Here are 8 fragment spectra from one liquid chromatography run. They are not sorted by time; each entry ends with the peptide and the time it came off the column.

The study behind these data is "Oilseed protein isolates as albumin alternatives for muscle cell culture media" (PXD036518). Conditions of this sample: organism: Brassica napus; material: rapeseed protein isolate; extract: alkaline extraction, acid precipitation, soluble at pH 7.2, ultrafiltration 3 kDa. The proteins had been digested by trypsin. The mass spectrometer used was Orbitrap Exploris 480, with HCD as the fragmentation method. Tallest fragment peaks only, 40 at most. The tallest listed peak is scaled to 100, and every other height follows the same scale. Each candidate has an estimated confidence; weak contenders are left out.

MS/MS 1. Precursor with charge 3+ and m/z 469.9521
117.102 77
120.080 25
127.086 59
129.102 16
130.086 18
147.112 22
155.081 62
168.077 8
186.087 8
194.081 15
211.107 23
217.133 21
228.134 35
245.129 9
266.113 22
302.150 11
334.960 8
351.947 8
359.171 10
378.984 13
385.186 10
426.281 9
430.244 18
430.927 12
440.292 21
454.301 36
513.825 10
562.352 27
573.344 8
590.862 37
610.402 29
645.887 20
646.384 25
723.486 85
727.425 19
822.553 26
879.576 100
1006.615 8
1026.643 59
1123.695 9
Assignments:
m/z 120.08: imm. F
m/z 127.09: int(GP-CO)
m/z 129.10: y1-H2O
m/z 130.09: y1-NH3
m/z 147.11: y1
m/z 155.08: int(GP)
m/z 186.09: int(QG)
m/z 211.11: b2-NH3
m/z 217.13: int(PF-CO)
m/z 228.13: b2
m/z 245.13: int(PF)
m/z 302.15: int(GPF)
m/z 359.17: int(GPFG)
m/z 426.28: int(GVIR)
m/z 440.29: y8^2+
m/z 454.30: y4
m/z 513.83: y9^2+
m/z 562.35: y10^2+
m/z 590.86: y11^2+
m/z 610.40: y5
m/z 646.38: y12-NH3^2+
m/z 723.49: y6
m/z 822.55: y7
m/z 879.58: y8
m/z 1026.64: y9
m/z 1123.70: y10
Best hit: VQGPFGVIRPPLK 99%
Retention time: 46.4 min

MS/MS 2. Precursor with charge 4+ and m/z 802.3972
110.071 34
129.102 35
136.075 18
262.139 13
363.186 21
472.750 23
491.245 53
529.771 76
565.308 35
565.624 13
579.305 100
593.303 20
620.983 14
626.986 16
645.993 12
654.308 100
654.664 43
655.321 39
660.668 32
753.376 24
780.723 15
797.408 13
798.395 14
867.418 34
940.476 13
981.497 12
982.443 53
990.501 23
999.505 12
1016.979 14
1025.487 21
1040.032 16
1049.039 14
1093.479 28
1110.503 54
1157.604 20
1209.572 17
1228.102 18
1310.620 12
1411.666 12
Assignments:
m/z 110.07: imm. H
m/z 129.10: y1-H2O
m/z 136.08: imm. Y
m/z 262.14: y2
m/z 363.19: y3
m/z 472.75: b8^2+
m/z 491.25: y5
m/z 529.77: b9^2+
m/z 565.62: b15^3+
m/z 579.31: b10^2+
m/z 654.31: y6
m/z 753.38: y7
m/z 780.72: b21^3+
m/z 797.41: b14^2+
m/z 867.42: y8
m/z 982.44: y9
m/z 990.50: b18-H2O^2+
m/z 999.51: b18^2+
m/z 1016.98: y19-NH3^2+
m/z 1025.49: y19^2+
m/z 1040.03: b19-H2O^2+
m/z 1049.04: b19^2+
m/z 1093.48: y10-NH3
m/z 1110.50: y10
m/z 1157.60: b10
m/z 1209.57: y11
m/z 1310.62: y12
m/z 1411.67: y13
Best hit: IGLKHEEHNVPTTHTTTTVQDNVYGATDK 99%
Retention time: 34.2 min

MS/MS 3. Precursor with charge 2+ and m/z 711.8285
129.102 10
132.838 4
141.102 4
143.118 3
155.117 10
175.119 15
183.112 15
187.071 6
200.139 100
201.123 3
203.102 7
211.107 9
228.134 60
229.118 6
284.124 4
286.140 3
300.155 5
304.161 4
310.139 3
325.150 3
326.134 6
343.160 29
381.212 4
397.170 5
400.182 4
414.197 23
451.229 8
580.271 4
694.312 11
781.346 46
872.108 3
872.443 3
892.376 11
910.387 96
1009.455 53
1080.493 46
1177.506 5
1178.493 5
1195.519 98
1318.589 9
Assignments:
m/z 175.12: y1
m/z 187.07: int(DA)
m/z 200.14: a2
m/z 201.12: int(LD-CO)
m/z 211.11: b2-NH3
m/z 228.13: b2
m/z 229.12: int(LD)
m/z 286.14: int(DAV)
m/z 300.16: int(LDA)
m/z 304.16: y2
m/z 325.15: b3-H2O
m/z 326.13: b3-NH3
m/z 343.16: b3
m/z 397.17: b4-NH3
m/z 414.20: b4
m/z 451.23: y3
m/z 580.27: y4
m/z 694.31: y5
m/z 781.35: y6
m/z 892.38: y7-H2O
m/z 910.39: y7
m/z 1009.46: y8
m/z 1080.49: y9
m/z 1177.51: y10-H2O
m/z 1178.49: y10-NH3
m/z 1195.52: y10
Best hit: NLDAVESNEFER 99%
Retention time: 42.5 min

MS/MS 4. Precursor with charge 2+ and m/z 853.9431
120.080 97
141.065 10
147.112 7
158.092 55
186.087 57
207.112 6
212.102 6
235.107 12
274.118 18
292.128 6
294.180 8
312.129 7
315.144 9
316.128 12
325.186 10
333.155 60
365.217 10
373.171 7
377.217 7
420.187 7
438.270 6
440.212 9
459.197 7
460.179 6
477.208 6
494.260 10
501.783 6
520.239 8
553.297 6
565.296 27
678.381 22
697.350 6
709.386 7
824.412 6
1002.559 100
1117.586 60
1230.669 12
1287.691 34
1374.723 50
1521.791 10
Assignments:
m/z 120.08: imm. F
m/z 147.11: y1
m/z 158.09: a2
m/z 186.09: b2
m/z 207.11: int(FS-CO)
m/z 212.10: int(PN)
m/z 235.11: int(FS)
m/z 274.12: int(FSG-H2O)
m/z 292.13: int(FSG)
m/z 294.18: y2
m/z 315.14: b3-H2O
m/z 316.13: b3-NH3
m/z 325.19: int(PNI)
m/z 333.16: b3
m/z 365.22: y3
m/z 373.17: int(SGID)
m/z 420.19: b4
m/z 438.27: int(PNII)
m/z 440.21: int(IDPN)
m/z 459.20: b5-H2O
m/z 460.18: b5-NH3
m/z 477.21: b5
m/z 494.26: y4
m/z 501.78: y9^2+
m/z 565.30: y5
m/z 678.38: y6
m/z 1002.56: y9
m/z 1117.59: y10
m/z 1230.67: y11
m/z 1287.69: y12
m/z 1374.72: y13
m/z 1521.79: y14
Best hit: NAFSGIDPNIIAEAFK 99%
Retention time: 65.6 min

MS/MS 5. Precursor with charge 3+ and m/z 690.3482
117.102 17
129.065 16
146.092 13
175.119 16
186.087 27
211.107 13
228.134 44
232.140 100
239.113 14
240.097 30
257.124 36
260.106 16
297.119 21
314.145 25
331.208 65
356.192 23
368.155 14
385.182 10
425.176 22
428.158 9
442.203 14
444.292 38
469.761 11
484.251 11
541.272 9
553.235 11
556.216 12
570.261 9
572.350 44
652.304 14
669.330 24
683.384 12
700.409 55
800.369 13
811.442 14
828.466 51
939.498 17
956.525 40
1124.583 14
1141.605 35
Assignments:
m/z 175.12: y1
m/z 186.09: int(QG)
m/z 211.11: b2-NH3
m/z 228.13: b2
m/z 232.14: y2
m/z 257.12: int(QQ)
m/z 260.11: int(QM)
m/z 314.15: int(QQG)
m/z 331.21: y3
m/z 356.19: b3
m/z 385.18: int(QQQ)
m/z 442.20: int(QQQG)
m/z 444.29: y4
m/z 484.25: b4
m/z 541.27: b5
m/z 572.35: y5
m/z 652.30: b6-NH3
m/z 669.33: b6
m/z 683.38: y6-NH3
m/z 700.41: y6
m/z 800.37: b7
m/z 811.44: y7-NH3
m/z 828.47: y7
m/z 939.50: y8-NH3
m/z 956.53: y8
m/z 1124.58: y10-NH3
m/z 1141.61: y10
Best hit: VQQQGQMQGQQQQQIVGR 99%
Retention time: 33.5 min

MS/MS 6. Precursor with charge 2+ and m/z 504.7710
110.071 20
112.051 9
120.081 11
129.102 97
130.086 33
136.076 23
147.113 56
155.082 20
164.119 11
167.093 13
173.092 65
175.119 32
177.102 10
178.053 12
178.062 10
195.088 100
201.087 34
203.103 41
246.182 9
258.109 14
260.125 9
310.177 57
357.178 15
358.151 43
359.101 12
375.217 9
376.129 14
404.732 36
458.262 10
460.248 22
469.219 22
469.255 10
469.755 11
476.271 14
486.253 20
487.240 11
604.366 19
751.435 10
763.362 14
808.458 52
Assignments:
m/z 120.08: imm. F
m/z 129.10: y1-H2O
m/z 130.09: y1-NH3
m/z 147.11: y1
m/z 173.09: a2
m/z 201.09: b2
m/z 246.18: y2
m/z 258.11: b3
m/z 404.73: y7^2+
m/z 458.26: y4-H2O
m/z 460.25: y8-H2O^2+
m/z 469.26: y8^2+
m/z 469.76: y8^2+ M+1
m/z 476.27: y4
m/z 604.37: y5
m/z 751.44: y6
m/z 763.36: b7
m/z 808.46: y7
Best hit: AEGFKETVK 99%
Retention time: 30.5 min

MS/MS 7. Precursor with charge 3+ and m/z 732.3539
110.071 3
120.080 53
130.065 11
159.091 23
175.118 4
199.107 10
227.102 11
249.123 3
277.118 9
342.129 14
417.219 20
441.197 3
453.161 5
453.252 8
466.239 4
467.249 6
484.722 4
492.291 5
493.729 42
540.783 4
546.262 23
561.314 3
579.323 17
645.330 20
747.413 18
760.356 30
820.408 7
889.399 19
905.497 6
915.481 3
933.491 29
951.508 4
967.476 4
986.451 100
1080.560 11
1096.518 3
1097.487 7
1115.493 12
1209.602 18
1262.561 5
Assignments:
m/z 110.07: imm. H
m/z 120.08: imm. F
m/z 159.09: imm. W
m/z 175.12: y1
m/z 199.11: int(EP-CO)
m/z 227.10: int(EP)
m/z 249.12: int(FE-CO)
m/z 277.12: int(FE)
m/z 342.13: int(PED)
m/z 417.22: y4
m/z 441.20: int(PEDV)
m/z 467.25: b9^2+
m/z 484.72: y9-H2O^2+
m/z 492.29: b5
m/z 493.73: y9^2+
m/z 540.78: b10^2+
m/z 546.26: y5
m/z 561.31: b6-H2O
m/z 579.32: b6
m/z 645.33: y6
m/z 747.41: b8
m/z 760.36: y7
m/z 889.40: y8
m/z 905.50: a9
m/z 915.48: b9-H2O
m/z 933.49: b9
m/z 986.45: y9
m/z 1080.56: b10
m/z 1097.49: y10-H2O
m/z 1115.49: y10
m/z 1209.60: b11
m/z 1262.56: y11
Best hit: IGIAHSPAWFEPEDVEGGQR 99%
Retention time: 49.7 min

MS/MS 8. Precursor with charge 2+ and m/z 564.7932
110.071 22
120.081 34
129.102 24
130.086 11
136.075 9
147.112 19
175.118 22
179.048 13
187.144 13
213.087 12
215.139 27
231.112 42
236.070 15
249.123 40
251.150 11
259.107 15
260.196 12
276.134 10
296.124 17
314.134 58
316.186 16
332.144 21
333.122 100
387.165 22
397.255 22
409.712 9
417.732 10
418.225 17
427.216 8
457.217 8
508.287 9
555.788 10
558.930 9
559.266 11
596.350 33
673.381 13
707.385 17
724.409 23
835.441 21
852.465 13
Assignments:
m/z 110.07: imm. H
m/z 120.08: imm. F
m/z 129.10: y1-H2O
m/z 130.09: y1-NH3
m/z 147.11: y1
m/z 249.12: a2
m/z 251.15: int(HL)
m/z 259.11: b2-H2O
m/z 260.20: y2
m/z 276.13: int(FQ)
m/z 387.17: b3-H2O
m/z 397.26: y3
m/z 418.23: y7-NH3^2+
m/z 508.29: y4-NH3
m/z 555.79: parent-H2O^2+
m/z 596.35: y5
m/z 707.39: y6-NH3
m/z 724.41: y6
m/z 835.44: y7-NH3
m/z 852.47: y7
Best hit: EFQQAQHLK 99%
Retention time: 33.1 min